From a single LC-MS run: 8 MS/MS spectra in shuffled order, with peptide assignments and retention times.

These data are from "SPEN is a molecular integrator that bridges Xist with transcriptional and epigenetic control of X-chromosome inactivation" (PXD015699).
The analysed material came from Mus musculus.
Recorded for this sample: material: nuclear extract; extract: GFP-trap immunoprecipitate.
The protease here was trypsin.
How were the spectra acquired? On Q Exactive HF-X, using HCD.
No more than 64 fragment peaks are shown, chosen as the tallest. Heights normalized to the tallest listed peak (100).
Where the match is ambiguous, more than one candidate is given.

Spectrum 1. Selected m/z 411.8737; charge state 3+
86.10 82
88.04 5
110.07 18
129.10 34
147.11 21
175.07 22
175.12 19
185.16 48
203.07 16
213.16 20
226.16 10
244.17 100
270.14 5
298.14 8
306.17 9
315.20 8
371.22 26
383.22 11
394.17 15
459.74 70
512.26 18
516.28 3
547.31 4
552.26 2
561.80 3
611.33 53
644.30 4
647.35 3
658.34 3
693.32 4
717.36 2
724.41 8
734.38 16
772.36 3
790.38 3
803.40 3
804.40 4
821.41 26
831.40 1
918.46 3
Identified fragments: 147.11 (y(1)) | 647.35 (y(5)) | 734.38 (y(6)) | 821.41 (y(7)) | 918.46 (y(8)) | 459.74 (y(8)^2+) | 516.28 (y(9)^2+) | 203.07 (b(2)) | 129.10 (y(1)-H2O) | 803.40 (y(7)-H2O) | 298.14 (b(3)-H2O) | 88.04 (a(1)) | 175.07 (a(2)) | 644.30 (internal PSSSRE) | 86.10 (imm. L/I)
Candidate sequences:
* DSLPSSSREQK - 99%
Looks chimeric with: VIVEHAR (2+), giving 175.12 (y(1)) | 213.16 (b(2)) | 383.22 (y(3)) | 512.26 (y(4)) | 611.33 (y(5)) | 724.41 (y(6))
Recorded at 19.1 min

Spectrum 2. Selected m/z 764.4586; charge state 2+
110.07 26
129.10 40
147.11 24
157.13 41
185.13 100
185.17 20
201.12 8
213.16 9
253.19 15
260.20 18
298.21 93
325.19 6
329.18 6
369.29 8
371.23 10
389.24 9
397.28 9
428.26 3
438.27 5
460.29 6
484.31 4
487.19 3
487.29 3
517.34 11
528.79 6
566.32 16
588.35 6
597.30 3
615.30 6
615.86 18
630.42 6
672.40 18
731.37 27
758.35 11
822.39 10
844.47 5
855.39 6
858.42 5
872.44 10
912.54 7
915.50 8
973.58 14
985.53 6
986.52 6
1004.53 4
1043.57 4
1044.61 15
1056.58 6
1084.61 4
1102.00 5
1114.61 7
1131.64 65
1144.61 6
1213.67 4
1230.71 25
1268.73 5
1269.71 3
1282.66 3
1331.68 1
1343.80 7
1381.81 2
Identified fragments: 147.11 (y(1)) | 260.20 (y(2)) | 389.24 (y(3)) | 517.34 (y(4)) | 630.42 (y(5)) | 973.58 (y(8)) | 487.29 (y(8)^2+) | 1044.61 (y(9)) | 1131.64 (y(10)) | 566.32 (y(10)^2+) | 1230.71 (y(11)) | 615.86 (y(11)^2+) | 1343.80 (y(12)) | 672.40 (y(12)^2+) | 185.13 (b(2)) | 298.21 (b(3)) | 397.28 (b(4)) | 484.31 (b(5)) | 1268.73 (b(12)) | 1381.81 (b(13)) | 129.10 (y(1)-H2O) | 371.23 (y(3)-H2O) | 1114.61 (y(10)-NH3) | 157.13 (a(2)) | 369.29 (a(4)) | 185.17 (internal LV-CO) | 213.16 (internal LV)
Candidate sequences:
* ALLVSANQTLKELK - 99%
Recorded at 51.0 min

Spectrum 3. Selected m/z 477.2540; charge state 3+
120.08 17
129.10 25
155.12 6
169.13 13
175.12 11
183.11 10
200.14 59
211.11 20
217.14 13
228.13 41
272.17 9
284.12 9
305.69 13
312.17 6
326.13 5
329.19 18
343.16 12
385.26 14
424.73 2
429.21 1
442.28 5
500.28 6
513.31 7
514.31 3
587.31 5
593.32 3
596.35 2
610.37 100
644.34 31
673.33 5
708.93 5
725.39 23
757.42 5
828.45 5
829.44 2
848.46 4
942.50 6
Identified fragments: 175.12 (y(1)) | 272.17 (y(2)) | 385.26 (y(3)) | 500.28 (y(4)) | 587.31 (y(5)) | 644.34 (y(6)) | 757.42 (y(7)) | 828.45 (y(8)) | 942.50 (y(9)) | 673.33 (b(6)) | 217.14 (a(2)) | 429.21 (internal DKNA)
Candidate sequences:
* IMDKNALGSDLPR - 99%
Looks chimeric with: NLDPALPGR (2+), giving 228.13 (b(2)) | 329.19 (y(3)) | 343.16 (b(3)) | 442.28 (y(4)) | 513.31 (y(5)) | 610.37 (y(6)) | 725.39 (y(7))
Recorded at 41.9 min

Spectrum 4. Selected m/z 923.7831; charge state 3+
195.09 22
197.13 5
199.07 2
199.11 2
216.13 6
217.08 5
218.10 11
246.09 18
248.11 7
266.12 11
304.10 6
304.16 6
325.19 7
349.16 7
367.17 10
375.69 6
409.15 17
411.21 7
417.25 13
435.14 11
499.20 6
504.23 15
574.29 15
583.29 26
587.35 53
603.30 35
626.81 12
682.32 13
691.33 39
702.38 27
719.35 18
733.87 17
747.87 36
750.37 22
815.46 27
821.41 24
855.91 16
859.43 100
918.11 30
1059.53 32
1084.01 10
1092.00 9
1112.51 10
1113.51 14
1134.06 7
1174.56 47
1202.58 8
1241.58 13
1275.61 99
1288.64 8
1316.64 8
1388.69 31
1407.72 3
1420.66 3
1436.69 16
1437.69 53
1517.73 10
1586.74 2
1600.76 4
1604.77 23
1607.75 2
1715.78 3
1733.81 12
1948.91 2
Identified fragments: 304.16 (y(2)) | 417.25 (y(3)) | 587.35 (y(5)) | 702.38 (y(6)) | 815.46 (y(7)) | 1059.53 (y(9)) | 1174.56 (y(10)) | 1275.61 (y(11)) | 1388.69 (y(12)) | 1517.73 (y(13)) | 1604.77 (y(14)) | 1733.81 (y(15)) | 1084.01 (y(19)^2+) | 1316.64 (y(24)^2+) | 195.09 (b(2)) | 266.12 (b(3)) | 367.17 (b(4)) | 504.23 (b(5)) | 603.30 (b(6)) | 750.37 (b(7)) | 375.69 (b(7)^2+) | 821.41 (b(8)) | 411.21 (b(8)^2+) | 583.29 (b(11)^2+) | 626.81 (b(12)^2+) | 691.33 (b(13)^2+) | 747.87 (b(14)^2+) | 855.91 (b(16)^2+) | 1092.00 (b(20)^2+) | 1586.74 (y(14)-H2O) | 1715.78 (y(15)-H2O) | 248.11 (b(3)-H2O) | 349.16 (b(4)-H2O) | 574.29 (b(11)-H2O^2+) | 682.32 (b(13)-H2O^2+) | 918.11 (prec-NH3^3+) | 199.07 (internal ES-H2O) | 216.13 (internal SK) | 217.08 (internal ES)
Candidate sequences:
* HGATHVFASKESEITDEDIDGILER - 99%
Recorded at 54.7 min

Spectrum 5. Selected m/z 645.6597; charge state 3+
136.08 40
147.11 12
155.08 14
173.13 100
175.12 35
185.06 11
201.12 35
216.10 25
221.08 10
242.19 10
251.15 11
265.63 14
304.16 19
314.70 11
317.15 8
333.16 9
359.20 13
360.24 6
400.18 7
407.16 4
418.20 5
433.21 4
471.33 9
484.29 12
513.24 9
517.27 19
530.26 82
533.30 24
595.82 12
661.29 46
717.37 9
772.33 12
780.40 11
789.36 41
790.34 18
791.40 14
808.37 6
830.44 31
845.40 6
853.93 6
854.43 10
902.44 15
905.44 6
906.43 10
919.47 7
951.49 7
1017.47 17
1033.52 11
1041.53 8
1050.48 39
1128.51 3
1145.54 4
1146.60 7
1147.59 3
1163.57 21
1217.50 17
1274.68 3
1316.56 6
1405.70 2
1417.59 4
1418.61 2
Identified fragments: 175.12 (y(1)) | 304.16 (y(2)) | 433.21 (y(3)) | 530.26 (y(4)) | 265.63 (y(4)^2+) | 661.29 (y(5)) | 789.36 (y(6)) | 902.44 (y(7)) | 1017.47 (y(8)) | 1145.54 (y(9)) | 242.19 (b(2)) | 1033.52 (b(8)) | 517.27 (b(8)^2+) | 1146.60 (b(9)) | 1274.68 (b(10)) | 1405.70 (b(11)) | 513.24 (y(4)-NH3) | 772.33 (y(6)-NH3) | 1128.51 (y(9)-NH3) | 1418.61 (y(11)-H2O) | 407.16 (internal YQD) | 136.08 (imm. Y)
Candidate sequences:
* KLKEQYQDLQMPEER - 99%
Recorded at 35.7 min

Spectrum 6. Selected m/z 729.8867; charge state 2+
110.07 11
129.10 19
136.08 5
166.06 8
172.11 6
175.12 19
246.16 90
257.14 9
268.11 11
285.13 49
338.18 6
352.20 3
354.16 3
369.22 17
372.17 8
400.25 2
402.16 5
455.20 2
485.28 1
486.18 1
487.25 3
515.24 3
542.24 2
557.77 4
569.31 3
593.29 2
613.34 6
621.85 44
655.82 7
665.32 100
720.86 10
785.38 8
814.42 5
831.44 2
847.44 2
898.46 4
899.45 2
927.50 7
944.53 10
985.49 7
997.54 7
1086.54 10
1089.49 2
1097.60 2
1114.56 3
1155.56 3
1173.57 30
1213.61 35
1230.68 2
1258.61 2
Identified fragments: 175.12 (y(1)) | 246.16 (y(2)) | 831.44 (y(7)) | 944.53 (y(8)) | 621.85 (y(11)^2+) | 402.16 (b(4)) | 515.24 (b(5)) | 1213.61 (b(11)) | 814.42 (y(7)-NH3) | 927.50 (y(8)-NH3) | 1097.60 (y(10)-NH3) | 613.34 (y(11)-NH3^2+) | 487.25 (a(5))
Candidate sequences:
* TDQGILVTNRDAR - 99%
Recorded at 30.3 min

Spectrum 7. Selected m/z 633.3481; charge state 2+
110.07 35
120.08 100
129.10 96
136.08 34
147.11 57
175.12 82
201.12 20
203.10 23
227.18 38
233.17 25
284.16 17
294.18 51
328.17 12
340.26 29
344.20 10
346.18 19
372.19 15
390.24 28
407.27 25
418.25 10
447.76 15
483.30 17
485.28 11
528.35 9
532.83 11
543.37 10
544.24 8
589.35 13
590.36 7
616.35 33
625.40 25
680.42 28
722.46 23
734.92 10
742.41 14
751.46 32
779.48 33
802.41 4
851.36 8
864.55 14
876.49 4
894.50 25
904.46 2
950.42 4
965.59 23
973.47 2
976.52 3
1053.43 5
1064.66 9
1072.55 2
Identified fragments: 147.11 (y(1)) | 528.35 (y(5)) | 625.40 (y(6)) | 722.46 (y(7)) | 779.48 (y(8)) | 390.24 (y(8)^2+) | 894.50 (y(9)) | 447.76 (y(9)^2+) | 372.19 (b(3)) | 544.24 (b(5)) | 129.10 (y(1)-H2O) | 876.49 (y(9)-H2O) | 973.47 (b(10)-H2O) | 344.20 (a(3)) | 120.08 (imm. F)
Candidate sequences:
* (-17.03)-QFIDGPPGPVKK - 99%
Recorded at 53.9 min

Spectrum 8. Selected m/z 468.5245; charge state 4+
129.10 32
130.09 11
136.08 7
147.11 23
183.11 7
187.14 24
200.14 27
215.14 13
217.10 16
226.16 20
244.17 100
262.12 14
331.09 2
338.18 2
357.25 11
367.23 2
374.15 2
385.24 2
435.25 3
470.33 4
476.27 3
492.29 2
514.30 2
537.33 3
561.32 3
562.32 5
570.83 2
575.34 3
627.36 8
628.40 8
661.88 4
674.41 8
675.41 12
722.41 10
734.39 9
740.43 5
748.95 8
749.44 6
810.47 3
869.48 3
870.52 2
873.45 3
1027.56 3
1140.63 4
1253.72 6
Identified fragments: 147.11 (y(1)) | 244.17 (y(2)) | 357.25 (y(3)) | 470.33 (y(4)) | 628.40 (y(6)) | 870.52 (y(8)) | 748.95 (y(13)^2+) | 537.33 (y(14)^3+) | 575.34 (y(15)^3+) | 262.12 (b(2)) | 873.45 (b(7)) | 129.10 (y(1)-H2O) | 130.09 (y(1)-NH3) | 226.16 (y(2)-H2O) | 740.43 (y(13)-NH3^2+) | 187.14 (internal TL-CO) | 215.14 (internal TL) | 385.24 (internal LGTL)
Candidate sequences:
* FNINDRIKELGTLIPK - 99%
Recorded at 70.8 min